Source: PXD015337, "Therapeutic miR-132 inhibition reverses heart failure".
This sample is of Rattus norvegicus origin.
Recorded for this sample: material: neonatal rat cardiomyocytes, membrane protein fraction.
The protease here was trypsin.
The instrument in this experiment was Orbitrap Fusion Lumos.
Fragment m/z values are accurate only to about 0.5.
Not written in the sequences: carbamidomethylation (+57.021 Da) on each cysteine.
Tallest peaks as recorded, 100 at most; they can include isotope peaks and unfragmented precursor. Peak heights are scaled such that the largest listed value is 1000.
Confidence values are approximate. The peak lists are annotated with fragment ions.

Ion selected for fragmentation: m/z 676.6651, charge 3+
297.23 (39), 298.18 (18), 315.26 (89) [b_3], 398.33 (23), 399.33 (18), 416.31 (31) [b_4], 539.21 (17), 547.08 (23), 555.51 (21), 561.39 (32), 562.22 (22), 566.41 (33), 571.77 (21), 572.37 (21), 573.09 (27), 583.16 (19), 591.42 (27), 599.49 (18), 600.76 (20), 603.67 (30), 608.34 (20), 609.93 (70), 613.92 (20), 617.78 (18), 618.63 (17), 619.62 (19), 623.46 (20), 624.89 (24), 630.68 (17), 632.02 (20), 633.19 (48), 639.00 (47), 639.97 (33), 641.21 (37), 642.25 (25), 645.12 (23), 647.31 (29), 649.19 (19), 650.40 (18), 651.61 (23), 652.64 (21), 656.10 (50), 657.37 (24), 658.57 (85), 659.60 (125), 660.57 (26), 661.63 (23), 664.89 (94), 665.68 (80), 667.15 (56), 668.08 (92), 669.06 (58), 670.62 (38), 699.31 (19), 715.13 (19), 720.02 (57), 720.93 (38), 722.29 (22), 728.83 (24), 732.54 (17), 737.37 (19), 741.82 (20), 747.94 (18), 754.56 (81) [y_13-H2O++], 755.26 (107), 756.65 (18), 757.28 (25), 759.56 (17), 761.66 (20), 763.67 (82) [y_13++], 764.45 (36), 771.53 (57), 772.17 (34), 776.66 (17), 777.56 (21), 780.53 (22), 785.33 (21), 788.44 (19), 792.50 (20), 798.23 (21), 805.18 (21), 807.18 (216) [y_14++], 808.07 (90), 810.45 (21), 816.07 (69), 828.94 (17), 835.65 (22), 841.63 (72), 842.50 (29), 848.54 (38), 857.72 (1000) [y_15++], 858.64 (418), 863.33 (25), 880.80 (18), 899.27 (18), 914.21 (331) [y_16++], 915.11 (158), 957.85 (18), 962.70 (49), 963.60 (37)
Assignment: NSITSSSDIEDGLHHFLR (confidence 0.99)
PTMs: none
Explained intensity: 34%